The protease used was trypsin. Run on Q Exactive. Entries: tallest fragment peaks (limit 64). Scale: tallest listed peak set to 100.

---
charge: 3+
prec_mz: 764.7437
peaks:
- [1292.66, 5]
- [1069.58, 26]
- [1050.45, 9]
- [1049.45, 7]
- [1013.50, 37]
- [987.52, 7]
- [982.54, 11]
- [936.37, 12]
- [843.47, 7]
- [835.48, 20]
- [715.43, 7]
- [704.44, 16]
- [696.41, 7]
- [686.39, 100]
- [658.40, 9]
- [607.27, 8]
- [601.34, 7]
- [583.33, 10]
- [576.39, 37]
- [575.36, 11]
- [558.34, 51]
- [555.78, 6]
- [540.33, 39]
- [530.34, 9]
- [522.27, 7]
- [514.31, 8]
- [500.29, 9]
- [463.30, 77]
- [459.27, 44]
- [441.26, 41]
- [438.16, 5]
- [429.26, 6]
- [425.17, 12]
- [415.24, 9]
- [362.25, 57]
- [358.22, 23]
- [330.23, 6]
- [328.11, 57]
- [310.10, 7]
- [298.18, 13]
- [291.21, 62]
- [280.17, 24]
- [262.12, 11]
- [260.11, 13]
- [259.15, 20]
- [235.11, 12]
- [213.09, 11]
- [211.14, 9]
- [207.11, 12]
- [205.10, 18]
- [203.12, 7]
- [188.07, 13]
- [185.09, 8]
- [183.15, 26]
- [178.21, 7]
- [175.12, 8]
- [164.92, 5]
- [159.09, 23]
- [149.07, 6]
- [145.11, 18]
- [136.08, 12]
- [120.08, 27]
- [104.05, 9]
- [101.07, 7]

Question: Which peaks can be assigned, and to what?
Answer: 291.21 is y1 +K[iTRAQ4plex], 362.25 is y2 +A, 463.30 is y3 +T, 576.39 is y4 +L, 704.44 is y5 +Q, 835.48 is y6 +M, 982.54 is y7 +F, 1069.58 is y8 +S, 259.15 is b1 +[iTRAQ4plex]-N, 358.22 is b2 +V, 459.27 is b3 +T, 558.34 is b4 +V, 686.39 is b5 +Q, 1013.50 is b8 +PDD, 441.26 is b3-H2O, 540.33 is b4-H2O, 1292.66 is b11-H2O, 330.23 is a2, 530.34 is a4, 658.40 is a5, 183.15 is internal PI-CO, 185.09 is internal PD-CO, 207.11 is internal SF-CO, 211.14 is internal PI, 213.09 is internal PD, 235.11 is internal SF, 260.11 is internal MQ, 280.17 is internal PIS-H2O, 298.18 is internal PIS, 328.11 is internal PDD, 425.17 is internal PDDP, 101.07 is imm(Q), 104.05 is imm(M), 120.08 is imm(F), 145.11 is tag ion

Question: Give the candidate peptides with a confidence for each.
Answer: [iTRAQ4plex]-NVTVQPDDPISFMQLTAK[iTRAQ4plex], probability 0.99

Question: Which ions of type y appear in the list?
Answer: y1, y2, y3, y4, y5, y6, y7 and y8.

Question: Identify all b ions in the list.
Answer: b1, b2, b3, b4, b5 and b8.